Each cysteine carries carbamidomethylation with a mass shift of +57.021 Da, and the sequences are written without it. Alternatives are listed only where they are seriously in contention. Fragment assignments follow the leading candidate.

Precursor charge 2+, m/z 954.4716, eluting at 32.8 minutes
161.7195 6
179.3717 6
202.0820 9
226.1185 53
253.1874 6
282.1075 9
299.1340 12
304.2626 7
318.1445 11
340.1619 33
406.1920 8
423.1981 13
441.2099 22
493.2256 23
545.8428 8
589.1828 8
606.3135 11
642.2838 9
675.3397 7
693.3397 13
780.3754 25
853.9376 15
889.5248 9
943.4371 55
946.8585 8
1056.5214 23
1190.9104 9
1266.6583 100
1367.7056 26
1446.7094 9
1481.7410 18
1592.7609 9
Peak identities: b2 at 202.0820, int(PQ) at 226.1185, b3-NH3 at 282.1075, b3 at 299.1340, int(NPQ) at 340.1619, y4 at 406.1920, int(PQNT) at 441.2099, y5 at 493.2256, y6 at 606.3135, b6 at 642.2838, y7-H2O at 675.3397, y7 at 693.3397, y8 at 780.3754, y16++ at 853.9376, y9 at 943.4371, y10 at 1056.5214, y12 at 1266.6583, y13 at 1367.7056, y14 at 1481.7410
Ranking:
- SNPQNTPIIYSSLSSDGK [0.99]
Chemical formula: C81H130N22O31
Calculated mass: 1906.9272 Da
Error: +0.7 ppm
Matched intensity: 81%
Bond coverage: 12 of 17
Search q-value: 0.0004
Observed mass: 1906.929 Da
Termini: one end was not made by the enzyme

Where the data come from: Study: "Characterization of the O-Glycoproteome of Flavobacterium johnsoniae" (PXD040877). The sample material stems from Flavobacterium johnsoniae UW101. Recorded for this sample: strain: UW101; extract: SDS-PAGE gel bands, trypsin digest. Peptides were produced with trypsin as the protease. The experiment used Orbitrap Fusion Lumos as its mass spectrometer.